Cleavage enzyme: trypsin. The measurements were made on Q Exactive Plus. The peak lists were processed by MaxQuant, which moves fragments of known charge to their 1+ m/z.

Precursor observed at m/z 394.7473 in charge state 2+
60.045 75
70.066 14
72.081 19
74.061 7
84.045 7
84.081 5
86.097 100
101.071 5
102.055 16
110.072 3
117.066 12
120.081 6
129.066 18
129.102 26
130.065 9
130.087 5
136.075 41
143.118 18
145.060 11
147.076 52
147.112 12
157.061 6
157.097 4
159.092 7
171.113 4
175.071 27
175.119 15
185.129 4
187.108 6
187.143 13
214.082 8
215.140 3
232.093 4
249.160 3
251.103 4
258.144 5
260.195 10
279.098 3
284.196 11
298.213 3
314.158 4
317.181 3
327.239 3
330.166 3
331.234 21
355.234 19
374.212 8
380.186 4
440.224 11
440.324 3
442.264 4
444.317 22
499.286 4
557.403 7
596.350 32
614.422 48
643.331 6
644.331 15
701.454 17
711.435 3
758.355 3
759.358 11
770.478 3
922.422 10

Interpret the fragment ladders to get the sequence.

Precursor (2+) at m/z 394.7473: neutral mass 787.480 Da.

The y-ion series, read from the C-terminus, with a start of 19.018 (water plus a proton):
y1 147.112: +128.094 = K
y2 260.195: +113.083 = L/I
y3 331.234: +71.039 = A
y4 444.317: +113.083 = L/I
y5 557.403: +113.086 = L/I
y6 614.422: +57.019 = G
y7 701.454: +87.032 = S
Last y -> MH+ (whole peptide): 87.03 = S

b ladder (N-terminus first), start = proton (1.007):
b2 175.071: +174.064 = a gap consistent with S + S
b3 232.093: +57.022 = G

The peptide SSGLIALK is the match, with a theoretical mass of 787.480 Da. The steps do not tell L from I, so the letters chosen there are not shown by the ladders.

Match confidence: near certain
Fragment annotation: 147.112 = y1 +K, 260.195 = y2 +L, 331.234 = y3 +A, 444.317 = y4 +I, 557.403 = y5 +L, 614.422 = y6 +G, 701.454 = y7 +S, 175.071 = b2 +SS, 232.093 = b3 +G, 129.102 = y1-H2O, 130.087 = y1-NH3, 157.061 = b2-H2O, 214.082 = b3-H2O, 60.045 = a1, 147.076 = a2, 117.066 = internal SG-CO, 143.118 = internal GL-CO, 145.060 = internal SG, 171.113 = internal GL, 185.129 = internal IA, 258.144 = internal SGL, 284.196 = internal GLI, 298.213 = internal LIA, 355.234 = internal GLIA, 84.081 = imm. K-NH3, 86.097 = imm. L/I